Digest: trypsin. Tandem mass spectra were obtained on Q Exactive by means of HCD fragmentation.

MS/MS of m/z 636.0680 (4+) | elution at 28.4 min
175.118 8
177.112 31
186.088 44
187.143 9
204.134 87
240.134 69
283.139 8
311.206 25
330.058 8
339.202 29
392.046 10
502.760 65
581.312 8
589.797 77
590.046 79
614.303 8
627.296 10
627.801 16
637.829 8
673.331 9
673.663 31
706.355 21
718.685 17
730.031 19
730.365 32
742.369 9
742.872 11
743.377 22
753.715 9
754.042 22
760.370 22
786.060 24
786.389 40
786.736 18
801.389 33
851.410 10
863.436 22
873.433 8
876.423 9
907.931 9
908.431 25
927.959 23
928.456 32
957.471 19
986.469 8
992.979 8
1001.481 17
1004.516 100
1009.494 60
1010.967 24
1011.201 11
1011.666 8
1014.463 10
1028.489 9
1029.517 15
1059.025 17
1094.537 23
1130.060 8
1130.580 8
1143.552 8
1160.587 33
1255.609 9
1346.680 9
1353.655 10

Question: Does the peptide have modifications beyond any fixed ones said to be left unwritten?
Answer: No, none to report.

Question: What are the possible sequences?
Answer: NAPAAVYELEHWGVPFSRTPDGK
Estimated confidence: very strong

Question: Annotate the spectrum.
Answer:
1004.516 → y9
204.134 → y2
590.046 → y21 4+ M+1
589.797 → y21 4+
240.134 → internal-APA
502.760 → y9 2+
1009.494 → y17 2+
186.088 → b2
786.389 → y21 3+ M+1
928.456 → y16 2+ M+1
730.365 → y19 3+ M+1
339.202 → internal-PAAV
786.060 → y21 3+
1094.537 → y19 2+
927.959 → y16 2+
743.377 → y7-NH3
760.370 → b14-H2O 2+
863.436 → y15 2+
706.355 → y18 3+
730.031 → y19 3+
1059.025 → y18 2+
742.872 → y13 2+ M+1
742.369 → y13 2+
1346.680 → y12
753.715 → y20 3+
673.331 → y17 3+
1130.060 → y20 2+
283.139 → b3